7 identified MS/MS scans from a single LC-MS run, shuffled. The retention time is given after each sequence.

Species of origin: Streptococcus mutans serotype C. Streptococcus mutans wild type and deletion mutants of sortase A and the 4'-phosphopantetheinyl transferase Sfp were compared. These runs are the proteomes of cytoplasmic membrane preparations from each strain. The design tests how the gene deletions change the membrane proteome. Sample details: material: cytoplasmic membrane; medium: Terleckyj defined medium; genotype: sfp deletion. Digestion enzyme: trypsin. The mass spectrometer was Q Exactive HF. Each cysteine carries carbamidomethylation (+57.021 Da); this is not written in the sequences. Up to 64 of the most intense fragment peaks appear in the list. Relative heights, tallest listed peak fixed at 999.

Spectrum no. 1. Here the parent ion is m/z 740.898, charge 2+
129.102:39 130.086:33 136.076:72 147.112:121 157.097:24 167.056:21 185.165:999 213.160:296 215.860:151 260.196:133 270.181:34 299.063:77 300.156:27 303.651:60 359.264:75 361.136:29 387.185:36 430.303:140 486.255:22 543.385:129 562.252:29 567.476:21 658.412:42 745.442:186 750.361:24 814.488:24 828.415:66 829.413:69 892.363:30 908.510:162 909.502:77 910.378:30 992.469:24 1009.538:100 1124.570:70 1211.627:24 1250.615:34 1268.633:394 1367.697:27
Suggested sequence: LVGSDTYSDLAVIK (0.99)
Assigned peaks:
* 129.102 = y1-H2O+
* 130.086 = y1-NH3+
* 136.076 = immonium Y
* 147.112 = y1+
* 157.097 = internal-VG
* 185.165 = a2+
* 213.160 = b2+
* 260.196 = y2+
* 270.181 = b3+
* 300.156 = internal-DLA
* 359.264 = y3+
* 361.136 = internal-GSDT
* 387.185 = internal-SDLA
* 430.303 = y4+
* 543.385 = y5+
* 658.412 = y6+
* 745.442 = y7+
* 908.510 = y8+
* 1009.538 = y9+
* 1124.570 = y10+
* 1211.627 = y11+
* 1250.615 = y12-H2O+
* 1268.633 = y12+
* 1367.697 = y13+
tR = 72.9 min

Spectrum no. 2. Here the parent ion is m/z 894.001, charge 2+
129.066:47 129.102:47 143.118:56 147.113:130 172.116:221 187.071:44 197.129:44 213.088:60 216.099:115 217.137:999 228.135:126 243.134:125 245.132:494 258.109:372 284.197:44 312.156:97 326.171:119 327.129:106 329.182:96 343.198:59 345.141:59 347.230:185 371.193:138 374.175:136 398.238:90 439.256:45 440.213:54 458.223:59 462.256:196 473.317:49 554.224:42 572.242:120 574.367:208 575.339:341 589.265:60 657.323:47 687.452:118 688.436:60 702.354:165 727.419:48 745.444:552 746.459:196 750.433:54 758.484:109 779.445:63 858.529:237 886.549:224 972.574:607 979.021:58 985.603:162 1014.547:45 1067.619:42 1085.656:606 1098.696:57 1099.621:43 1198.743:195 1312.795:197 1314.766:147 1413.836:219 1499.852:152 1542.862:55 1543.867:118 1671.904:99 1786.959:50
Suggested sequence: MLETNLLNLGILDTVK (0.99)
Assigned peaks:
* 129.102 = y1-H2O+
* 147.113 = y1+
* 216.099 = internal-TN
* 217.137 = a2+
* 228.135 = internal-NL
* 243.134 = internal-LE
* 245.132 = b2+
* 284.197 = internal-LGI
* 327.129 = internal-ETN-H2O
* 329.182 = internal-TNL
* 345.141 = internal-ETN
* 347.230 = y3+
* 374.175 = b3+
* 398.238 = internal-LNLG
* 458.223 = internal-LETN
* 462.256 = y4+
* 572.242 = b5-NH3+
* 575.339 = y5+
* 589.265 = b5+
* 702.354 = b6+
* 745.444 = y7+
* 858.529 = y8+
* 972.574 = y9+
* 1085.656 = y10+
* 1198.743 = y11+
* 1312.795 = y12+
* 1413.836 = y13+
* 1542.862 = y14+
tR = 119.4 min

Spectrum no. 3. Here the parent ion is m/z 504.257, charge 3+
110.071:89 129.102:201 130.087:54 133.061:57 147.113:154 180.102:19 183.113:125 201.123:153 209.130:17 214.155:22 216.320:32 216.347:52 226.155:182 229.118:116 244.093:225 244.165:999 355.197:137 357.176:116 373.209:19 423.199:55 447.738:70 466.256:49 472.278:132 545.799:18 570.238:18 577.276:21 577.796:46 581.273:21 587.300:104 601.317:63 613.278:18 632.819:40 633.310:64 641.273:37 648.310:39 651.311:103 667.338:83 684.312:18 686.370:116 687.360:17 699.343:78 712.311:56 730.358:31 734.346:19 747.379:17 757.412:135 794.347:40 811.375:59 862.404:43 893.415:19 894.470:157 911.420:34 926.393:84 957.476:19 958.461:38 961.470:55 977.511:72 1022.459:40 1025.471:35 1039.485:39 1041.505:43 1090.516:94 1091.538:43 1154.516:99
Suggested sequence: IDQLM(ox)HAVDVEPK (0.99)
Assigned peaks:
* 110.071 = immonium H
* 129.102 = y1-H2O+
* 130.087 = y1-NH3+
* 147.113 = y1+
* 201.123 = a2+
* 226.155 = y2-H2O+
* 229.118 = b2+
* 244.093 = internal-DQ
* 244.165 = y2+
* 355.197 = y3-H2O+
* 357.176 = b3+
* 373.209 = y3+
* 423.199 = internal-HAVD
* 447.738 = y8++
* 472.278 = y4+
* 545.799 = y10-CH4SO++
* 577.796 = y10++
* 587.300 = y5+
* 632.819 = y11-H2O++
* 633.310 = y11-NH3++
* 667.338 = y12-CH4SO++
* 686.370 = y6+
* 699.343 = y12++
* 757.412 = y7+
* 894.470 = y8+
* 977.511 = y9-CH4SO+
* 1022.459 = b9-NH3+
* 1039.485 = b9+
* 1041.505 = y9+
tR = 45.2 min

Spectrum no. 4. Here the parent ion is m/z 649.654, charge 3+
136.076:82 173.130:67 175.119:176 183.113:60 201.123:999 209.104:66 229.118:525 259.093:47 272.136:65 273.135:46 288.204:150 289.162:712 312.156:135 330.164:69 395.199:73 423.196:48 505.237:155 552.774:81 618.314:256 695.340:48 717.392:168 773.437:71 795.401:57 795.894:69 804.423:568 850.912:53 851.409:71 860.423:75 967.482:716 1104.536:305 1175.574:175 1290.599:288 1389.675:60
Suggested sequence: VEESLVDAHYSVLTDNR (0.99)
Assigned peaks:
* 136.076 = immonium Y
* 175.119 = y1+
* 201.123 = a2+
* 209.104 = internal-AH
* 229.118 = b2+
* 259.093 = internal-EE
* 272.136 = y2-NH3+
* 289.162 = y2+
* 330.164 = a3+
* 423.196 = internal-VDAH
* 505.237 = y4+
* 552.774 = y9++
* 618.314 = y5+
* 695.340 = y12++
* 717.392 = y6+
* 795.401 = y14++
* 804.423 = y7+
* 850.912 = y15-H2O++
* 851.409 = y15-NH3++
* 967.482 = y8+
* 1104.536 = y9+
* 1175.574 = y10+
* 1290.599 = y11+
* 1389.675 = y12+
tR = 62.4 min

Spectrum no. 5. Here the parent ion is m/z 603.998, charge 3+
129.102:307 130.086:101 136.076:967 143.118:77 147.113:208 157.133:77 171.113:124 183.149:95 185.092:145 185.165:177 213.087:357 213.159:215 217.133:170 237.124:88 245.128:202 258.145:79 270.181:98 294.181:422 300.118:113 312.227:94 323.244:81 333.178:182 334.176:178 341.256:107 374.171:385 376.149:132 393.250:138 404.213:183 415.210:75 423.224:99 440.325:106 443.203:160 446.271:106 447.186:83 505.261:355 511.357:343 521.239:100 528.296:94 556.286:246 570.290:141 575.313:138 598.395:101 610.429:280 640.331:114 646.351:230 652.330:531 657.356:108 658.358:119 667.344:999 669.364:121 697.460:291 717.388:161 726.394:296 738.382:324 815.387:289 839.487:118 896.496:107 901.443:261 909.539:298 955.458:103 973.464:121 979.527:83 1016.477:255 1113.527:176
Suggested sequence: KLVVAVSPDYAPFEFK (0.99)
Assigned peaks:
* 129.102 = y1-H2O+
* 130.086 = y1-NH3+
* 136.076 = immonium Y
* 143.118 = internal-VA-CO
* 147.113 = y1+
* 171.113 = internal-VA
* 185.092 = internal-SP
* 185.165 = internal-LV-CO
* 213.087 = internal-PD
* 213.159 = internal-LV
* 217.133 = internal-PF-CO
* 245.128 = internal-PF
* 258.145 = internal-AVS
* 270.181 = internal-VVA
* 294.181 = y2+
* 300.118 = internal-SPD
* 312.227 = internal-LVV
* 323.244 = b3-H2O+
* 334.176 = y5++
* 341.256 = b3+
* 374.171 = internal-PFE
* 376.149 = internal-PDY
* 423.224 = y3+
* 440.325 = b4+
* 446.271 = b9-H2O++
* 447.186 = internal-PDYA
* 511.357 = b5+
* 521.239 = internal-PFEF
* 528.296 = b10-NH3++
* 570.290 = y4+
* 610.429 = b6+
* 667.344 = y5+
* 697.460 = b7+
* 738.382 = y6+
* 901.443 = y7+
* 909.539 = b9+
* 1016.477 = y8+
* 1113.527 = y9+
Looks chimeric with: AAYHLLGLGTYFTAGEK, 3+, precursor 604.65. Ions: y3+ 333.178, y4+ 404.213, b4+ 443.203, y5+ 505.261, b5+ 556.286, y6+ 652.330, b7+ 726.394, b9+ 896.496, y9+ 973.464
tR = 83.6 min

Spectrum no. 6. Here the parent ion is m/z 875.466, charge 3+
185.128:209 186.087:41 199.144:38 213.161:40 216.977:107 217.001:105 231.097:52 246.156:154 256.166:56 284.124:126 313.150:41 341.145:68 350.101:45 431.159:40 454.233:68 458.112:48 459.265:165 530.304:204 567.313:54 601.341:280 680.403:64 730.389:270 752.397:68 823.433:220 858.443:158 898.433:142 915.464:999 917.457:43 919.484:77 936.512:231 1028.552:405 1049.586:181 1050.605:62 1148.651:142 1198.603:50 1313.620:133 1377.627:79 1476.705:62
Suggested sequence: ALANPNEILLVVDSM(ox)IGQEAANVAR (0.99)
Assigned peaks:
* 185.128 = b2+
* 186.087 = internal-AN
* 199.144 = internal-VV
* 213.161 = internal-LV
* 246.156 = y2+
* 256.166 = b3+
* 341.145 = internal-PNE
* 350.101 = internal-DSM(ox)
* 459.265 = y4+
* 530.304 = y5+
* 567.313 = internal-PNEIL
* 601.341 = y6+
* 730.389 = y7+
* 823.433 = b8+
* 858.443 = y8+
* 898.433 = y9-NH3+
* 915.464 = y9+
* 919.484 = b9-NH3+
* 936.512 = b9+
* 1028.552 = y10+
* 1049.586 = b10+
* 1148.651 = b11+
* 1377.627 = y13+
* 1476.705 = y14+
tR = 132.2 min

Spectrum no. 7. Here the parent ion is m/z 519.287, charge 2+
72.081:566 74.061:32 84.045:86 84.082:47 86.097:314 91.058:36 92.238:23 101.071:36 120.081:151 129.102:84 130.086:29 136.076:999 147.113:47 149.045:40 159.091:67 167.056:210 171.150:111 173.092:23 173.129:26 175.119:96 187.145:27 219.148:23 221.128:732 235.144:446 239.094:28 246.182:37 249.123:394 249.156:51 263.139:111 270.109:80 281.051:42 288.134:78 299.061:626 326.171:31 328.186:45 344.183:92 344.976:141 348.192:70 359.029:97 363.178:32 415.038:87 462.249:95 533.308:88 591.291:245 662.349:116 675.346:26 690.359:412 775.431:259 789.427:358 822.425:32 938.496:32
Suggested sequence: VYLETWVK (0.99)
Assigned peaks:
* 72.081 = immonium V
* 74.061 = immonium T
* 84.045 = immonium E-H2O
* 84.082 = immonium K-NH3
* 86.097 = immonium L/I
* 129.102 = y1-H2O+
* 130.086 = y1-NH3+
* 136.076 = immonium Y
* 147.113 = y1+
* 159.091 = immonium W
* 235.144 = a2+
* 246.182 = y2+
* 263.139 = b2+
* 326.171 = internal-LET-H2O
* 344.183 = internal-LET
* 533.308 = y4+
* 662.349 = y5+
* 775.431 = y6+
* 938.496 = y7+
Looks chimeric with: TFVVEVMGR, 2+, precursor 519.28. Ions: y1+ 175.119, b2+ 249.123, b3+ 348.192, y3+ 363.178, y4+ 462.249, y5+ 591.291, y6+ 690.359, y7+ 789.427
tR = 62.8 min